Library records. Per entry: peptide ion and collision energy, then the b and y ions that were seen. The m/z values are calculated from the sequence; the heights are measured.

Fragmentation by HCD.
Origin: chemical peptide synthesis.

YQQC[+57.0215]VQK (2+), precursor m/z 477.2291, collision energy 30
147.113: 2520 = y1
275.171: 1632 = y2
292.129: 5005 = b2
374.240: 862 = y3
395.697: 1488 = y6²⁺
420.188: 791 = b3
534.270: 2452 = y4
580.218: 278 = b4
662.329: 10000 = y5
679.287: 302 = b5
790.388: 2494 = y6

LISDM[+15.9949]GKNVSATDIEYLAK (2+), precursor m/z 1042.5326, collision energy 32
147.113: 5776 = y1
218.150: 8735 = y2
227.175: 4839 = b2
331.234: 7236 = y3
429.234: 1935 = b4
494.297: 7891 = y4
623.340: 4905 = y5
674.824: 6650 = b13²⁺
736.424: 3298 = y6
754.901: 1439 = y14²⁺
761.386: 2291 = b7
795.888: 1519 = b15²⁺
828.419: 2258 = y15²⁺
851.451: 1865 = y7
875.429: 2649 = b8
885.933: 1396 = y16²⁺
929.449: 2720 = y17²⁺
952.499: 1864 = y8
974.498: 3044 = b9
1023.536: 3591 = y9
1110.568: 10000 = y10
1209.636: 4585 = y11
1323.679: 5488 = y12
1348.641: 1831 = b13
1508.796: 3093 = y14

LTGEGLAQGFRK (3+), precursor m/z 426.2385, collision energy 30
147.113: 3916 = y1
215.139: 3906 = b2
254.156: 1187 = y4²⁺
303.214: 800 = y2
353.703: 1298 = y6²⁺
410.245: 806 = y7²⁺
438.756: 4099 = y8²⁺
450.282: 727 = y3
458.225: 792 = b5
503.277: 1892 = y9²⁺
507.304: 5063 = y4
531.788: 9111 = y10²⁺
582.312: 8594 = y11²⁺
635.362: 6489 = y5
706.399: 10000 = y6
819.484: 1121 = y7
876.505: 3884 = y8

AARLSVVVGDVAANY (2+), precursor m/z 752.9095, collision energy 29
143.081: 703 = b2
182.081: 2238 = y1
296.124: 5405 = y2
299.183: 456 = b3
349.221: 627 = b7²⁺
367.161: 1354 = y3
398.756: 1639 = b8²⁺
412.267: 276 = b4
427.266: 508 = b9²⁺
438.198: 693 = y4
484.780: 7056 = b10²⁺
499.299: 471 = b5
534.314: 4697 = b11²⁺
537.267: 186 = y5
569.833: 2441 = b12²⁺
598.367: 2100 = b6
605.351: 598 = b13²⁺
662.373: 212 = b14²⁺
697.436: 5269 = b7
709.315: 184 = y7
796.504: 5425 = b8
808.384: 293 = y8
853.525: 863 = b9
907.452: 112 = y9
968.552: 10000 = b10
1067.621: 3596 = b11
1138.658: 3521 = b12
1209.695: 5239 = b13
1323.738: 327 = b14

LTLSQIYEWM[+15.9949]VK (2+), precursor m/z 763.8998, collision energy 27
147.113: 879 = y1
215.139: 3674 = b2
246.181: 701 = y2
328.223: 462 = b3
393.217: 1787 = y3
415.255: 1075 = b4
436.205: 116 = y6²⁺
543.314: 1740 = b5
556.776: 413 = y8²⁺
579.296: 2905 = y4
600.292: 369 = y9²⁺
656.398: 980 = b6
656.834: 595 = y10²⁺
707.358: 313 = y11²⁺
708.339: 2715 = y5
819.461: 147 = b7
871.402: 10000 = y6
948.504: 159 = b8
984.486: 5625 = y7
1112.544: 2239 = y8
1134.583: 135 = b9
1199.577: 5200 = y9
1281.618: 95 = b10
1312.661: 1962 = y10
1380.687: 69 = b11
1413.708: 285 = y11

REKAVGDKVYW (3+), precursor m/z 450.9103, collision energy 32
205.097: 7666 = y1
243.145: 3298 = b4²⁺
286.151: 2003 = b2
292.679: 1740 = b5²⁺
368.160: 3352 = y2
378.704: 1487 = b7²⁺
414.246: 6035 = b3
442.751: 9282 = b8²⁺
485.283: 7944 = b4
492.285: 10000 = b9²⁺
573.817: 4114 = b10²⁺
584.352: 1736 = b5
595.324: 600 = y4
641.373: 1085 = b6
710.351: 661 = y5
756.400: 5239 = b7
767.372: 3499 = y6
866.441: 623 = y7
884.495: 1702 = b8
983.563: 408 = b9

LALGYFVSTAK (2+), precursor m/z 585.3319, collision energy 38
147.113: 2878 = y1
185.128: 10000 = b2
218.150: 1407 = y2
253.153: 193 = y5²⁺
298.213: 541 = b3
319.198: 2571 = y3
406.230: 6719 = y4
408.219: 255 = y7²⁺
505.298: 3875 = y5
652.366: 4336 = y6
815.430: 2261 = y7
872.451: 6445 = y8
985.535: 3223 = y9
1056.572: 1235 = y10